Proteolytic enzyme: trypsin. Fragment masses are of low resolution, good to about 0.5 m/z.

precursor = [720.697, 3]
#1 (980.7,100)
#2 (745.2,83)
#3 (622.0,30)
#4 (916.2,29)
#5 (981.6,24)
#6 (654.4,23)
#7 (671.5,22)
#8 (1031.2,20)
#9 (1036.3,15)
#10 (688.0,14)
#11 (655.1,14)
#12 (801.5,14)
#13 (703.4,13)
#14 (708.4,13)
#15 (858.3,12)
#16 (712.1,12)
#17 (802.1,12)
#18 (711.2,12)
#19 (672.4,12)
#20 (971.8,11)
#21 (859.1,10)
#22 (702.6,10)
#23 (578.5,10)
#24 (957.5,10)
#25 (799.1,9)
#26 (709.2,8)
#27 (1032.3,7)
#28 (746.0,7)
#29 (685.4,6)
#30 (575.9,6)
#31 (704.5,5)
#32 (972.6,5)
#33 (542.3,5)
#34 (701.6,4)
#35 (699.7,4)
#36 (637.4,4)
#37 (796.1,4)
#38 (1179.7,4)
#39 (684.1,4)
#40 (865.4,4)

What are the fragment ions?
* 701.6 = y6
* 578.5 = y10²⁺
* 622.0 = y11²⁺ +S
* 671.5 = y12²⁺ +V
* 745.2 = y13²⁺ +F
* 858.3 = y15²⁺ +NI
* 916.2 = y16²⁺ +D
* 980.7 = y17²⁺ +E
* 1031.2 = y18²⁺ +T
* 688.0 = y18³⁺
* 542.3 = b5-NH3
* 654.4 = b6-H2O or y17³⁺
* 801.5 = y14²⁺ or b7-H2O

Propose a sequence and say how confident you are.
VTEDNIFVSPDQNTVEKPK [very strong]

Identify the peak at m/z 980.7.
m/z 980.7, ion y17²⁺, the last 17 residues (EDNIFVSPDQNTVEKPK), charge 2+.